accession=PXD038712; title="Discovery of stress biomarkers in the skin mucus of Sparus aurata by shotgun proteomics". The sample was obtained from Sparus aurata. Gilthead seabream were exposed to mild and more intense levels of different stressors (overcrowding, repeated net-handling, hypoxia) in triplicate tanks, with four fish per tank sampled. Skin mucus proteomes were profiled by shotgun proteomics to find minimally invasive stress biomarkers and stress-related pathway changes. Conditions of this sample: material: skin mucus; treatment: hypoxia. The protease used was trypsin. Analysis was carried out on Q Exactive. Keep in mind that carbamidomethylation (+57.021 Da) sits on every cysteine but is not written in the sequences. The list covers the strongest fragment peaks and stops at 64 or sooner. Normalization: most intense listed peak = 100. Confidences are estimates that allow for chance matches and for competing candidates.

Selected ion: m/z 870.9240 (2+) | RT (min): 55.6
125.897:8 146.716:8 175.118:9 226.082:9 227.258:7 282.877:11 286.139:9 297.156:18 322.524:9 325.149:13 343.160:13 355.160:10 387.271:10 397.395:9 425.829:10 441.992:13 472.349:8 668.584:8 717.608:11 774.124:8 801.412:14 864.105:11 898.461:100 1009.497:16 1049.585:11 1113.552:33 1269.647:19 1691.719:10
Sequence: ENVEGVSQPPSDDVIR
Conf.: 90%
Modified residues: none; Elemental formula: C72H117N21O29; Theoretical neutral mass: 1739.8326 Da; Intensity explained: 59%; Cleavages seen: 7 of 15; Protein's organism: Sparus aurata; Measured neutral mass: 1739.833 Da; Residues whose order the peaks leave open: E1-V3, G5-V6, S7-Q8, P10-D13, V14-I15
Peaks accounted for:
- y1, 175.118
- b2-H2O, 226.082
- int. VEG, 286.139
- b3-H2O, 325.149
- b3, 343.160
- y3, 387.271
- y7, 801.412
- y8, 898.461
- y9-NH3, 1009.497
- y10, 1113.552
- y12, 1269.647